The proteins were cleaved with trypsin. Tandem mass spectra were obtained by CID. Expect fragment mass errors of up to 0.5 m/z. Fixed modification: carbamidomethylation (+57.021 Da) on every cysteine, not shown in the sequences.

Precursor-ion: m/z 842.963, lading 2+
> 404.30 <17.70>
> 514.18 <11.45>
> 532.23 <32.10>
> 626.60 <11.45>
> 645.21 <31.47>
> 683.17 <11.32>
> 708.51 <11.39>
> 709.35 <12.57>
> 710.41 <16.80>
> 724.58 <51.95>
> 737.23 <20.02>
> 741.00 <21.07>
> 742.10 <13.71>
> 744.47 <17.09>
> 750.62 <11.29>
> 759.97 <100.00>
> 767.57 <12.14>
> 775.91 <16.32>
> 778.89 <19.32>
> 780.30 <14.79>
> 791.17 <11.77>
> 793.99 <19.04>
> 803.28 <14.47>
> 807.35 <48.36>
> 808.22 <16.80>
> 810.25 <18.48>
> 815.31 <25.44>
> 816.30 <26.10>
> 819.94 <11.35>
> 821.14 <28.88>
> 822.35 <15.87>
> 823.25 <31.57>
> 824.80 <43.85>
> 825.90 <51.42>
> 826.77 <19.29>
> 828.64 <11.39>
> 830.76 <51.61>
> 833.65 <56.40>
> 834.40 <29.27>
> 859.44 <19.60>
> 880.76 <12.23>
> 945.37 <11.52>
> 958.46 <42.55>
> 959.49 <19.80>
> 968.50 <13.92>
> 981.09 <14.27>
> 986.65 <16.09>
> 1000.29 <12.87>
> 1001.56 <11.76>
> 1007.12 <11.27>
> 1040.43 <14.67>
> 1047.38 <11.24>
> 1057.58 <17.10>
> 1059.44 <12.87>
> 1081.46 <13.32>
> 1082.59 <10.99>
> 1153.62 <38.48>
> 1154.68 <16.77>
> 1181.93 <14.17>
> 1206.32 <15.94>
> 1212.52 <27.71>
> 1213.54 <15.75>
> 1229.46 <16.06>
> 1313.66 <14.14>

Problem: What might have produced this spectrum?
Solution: DNLIATVVDVLQTQR
Confidence: very high
Close rivals: none in contention

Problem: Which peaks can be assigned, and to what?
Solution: 833.65: precursor-H2O++, 958.46: y(8), 1153.62: b(11), 532.23: y(4), 645.21: y(5), 959.49: y(8) isotope, 859.44: y(7), 404.30: y(3), 1057.58: y(9), 744.47: y(6), 710.41: b(7)-NH3, 1154.68: b(11) isotope, 709.35: b(7)-H2O

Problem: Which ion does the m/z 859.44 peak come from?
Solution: Peak at m/z 859.44, assigned y(7): the last 7 residues (DVLQTQR), charge 1+.

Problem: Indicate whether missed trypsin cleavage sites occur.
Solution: No missed cleavages.